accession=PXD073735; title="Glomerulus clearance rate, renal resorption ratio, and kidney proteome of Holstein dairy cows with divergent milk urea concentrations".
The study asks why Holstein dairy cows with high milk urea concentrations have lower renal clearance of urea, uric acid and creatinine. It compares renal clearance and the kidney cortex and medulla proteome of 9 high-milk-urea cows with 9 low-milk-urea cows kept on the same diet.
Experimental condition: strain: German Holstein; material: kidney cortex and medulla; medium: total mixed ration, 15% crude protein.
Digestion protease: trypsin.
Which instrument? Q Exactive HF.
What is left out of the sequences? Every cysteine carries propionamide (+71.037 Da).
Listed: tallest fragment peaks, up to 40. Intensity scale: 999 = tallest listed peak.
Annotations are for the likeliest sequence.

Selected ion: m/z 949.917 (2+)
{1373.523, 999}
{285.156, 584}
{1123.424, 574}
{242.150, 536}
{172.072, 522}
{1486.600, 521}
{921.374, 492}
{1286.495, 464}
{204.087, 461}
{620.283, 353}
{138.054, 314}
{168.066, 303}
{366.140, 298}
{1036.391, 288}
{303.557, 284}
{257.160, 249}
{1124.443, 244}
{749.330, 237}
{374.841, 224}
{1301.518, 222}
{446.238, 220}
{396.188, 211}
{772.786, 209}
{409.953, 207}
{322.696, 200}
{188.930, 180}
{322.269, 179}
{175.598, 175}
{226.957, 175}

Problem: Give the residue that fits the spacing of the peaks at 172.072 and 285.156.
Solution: The spacing of 113.084 matches leucine or isoleucine (L/I), whose residue mass is 113.084.

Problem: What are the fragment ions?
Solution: 1373.523 [y_13+], 285.156 [b_3+], 1123.424 [y_11+], 242.150 [internal IQ], 172.072 [b_2+], 1486.600 [y_14+], 921.374 [y_9+], 1286.495 [y_12+], 620.283 [y_6+], 1036.391 [y_10+], 257.160 [a_3+], 749.330 [y_7+], 446.238 [y_5+], 396.188 [b_4-NH3+]

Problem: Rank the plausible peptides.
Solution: GNIQLSYSDGDECGGGQK (confident)

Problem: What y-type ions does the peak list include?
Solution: y5, y6, y7, y9, y10, y11, y12, y13 and y14.

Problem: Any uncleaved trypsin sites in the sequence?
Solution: None present.

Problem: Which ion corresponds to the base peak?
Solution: Peak at m/z 1373.523, assigned y_13+: the last 13 residues (SYSDGDECGGGQK), charge 1+.